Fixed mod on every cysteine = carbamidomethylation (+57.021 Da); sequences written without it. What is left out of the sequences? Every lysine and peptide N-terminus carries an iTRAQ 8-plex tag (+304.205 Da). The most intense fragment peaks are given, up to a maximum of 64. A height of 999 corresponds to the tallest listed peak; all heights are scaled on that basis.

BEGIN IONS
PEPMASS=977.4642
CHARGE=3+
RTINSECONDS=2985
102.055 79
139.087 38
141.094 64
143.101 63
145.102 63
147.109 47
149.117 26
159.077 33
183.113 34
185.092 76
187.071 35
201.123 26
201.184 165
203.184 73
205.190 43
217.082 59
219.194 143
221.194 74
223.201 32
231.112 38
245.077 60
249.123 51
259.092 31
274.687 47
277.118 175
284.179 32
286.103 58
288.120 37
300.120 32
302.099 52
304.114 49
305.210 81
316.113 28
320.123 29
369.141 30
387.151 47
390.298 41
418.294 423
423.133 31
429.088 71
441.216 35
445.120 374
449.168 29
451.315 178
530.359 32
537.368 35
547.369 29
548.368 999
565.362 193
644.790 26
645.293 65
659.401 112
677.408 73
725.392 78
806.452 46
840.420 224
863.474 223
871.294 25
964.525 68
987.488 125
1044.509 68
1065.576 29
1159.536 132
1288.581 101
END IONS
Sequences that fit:
  LFCDFGDEFEVSDTTGEEPK [0.99]
PTMs: only the fixed ones
Molecular formula: C115[13C]14H192N28[15N]2O45S
Bond coverage: 15 of 19
From protein: Ubiquitin-like modifier activating enzyme 6 (Uba6, A0ABK0LTY5)
Precursor neutral mass: 2929.371 Da
Order not shown by the fragments: F9-D13
Annotation: 102.055 Imm-E, 159.077 int. TG, 187.071 int. GE, 217.082 int. DT, 245.077 int. DE, 249.123 int. EF-CO, 259.092 int. EE, 274.687 y2++, 277.118 int. EF, 286.103 int. SDT-H2O, 288.120 int. TGE, 302.099 int. GDE, 304.114 int. SDT, 305.210 whole tag, 316.113 int. GEE, 320.123 int. DFG, 390.298 a1, 418.294 b1, 423.133 int. FCD, 449.168 int. FGDE, 451.315 y1, 530.359 y2-H2O, 537.368 a2, 548.368 y2, 565.362 b2, 659.401 y3-H2O, 677.408 y3, 725.392 b3, 806.452 y4, 840.420 b4, 863.474 y5, 964.525 y6, 987.488 b5, 1044.509 b6, 1065.576 y7, 1159.536 b7, 1288.581 b8

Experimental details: Origin (species): Rattus rattus. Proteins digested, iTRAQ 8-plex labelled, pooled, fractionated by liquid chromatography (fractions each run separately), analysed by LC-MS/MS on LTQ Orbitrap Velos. Sample conditions: material: INS-1E insulinoma cells; strain: INS-1E. Digestion protease: trypsin. The measurements used LTQ Orbitrap Velos as the mass spectrometer and HCD for fragmentation.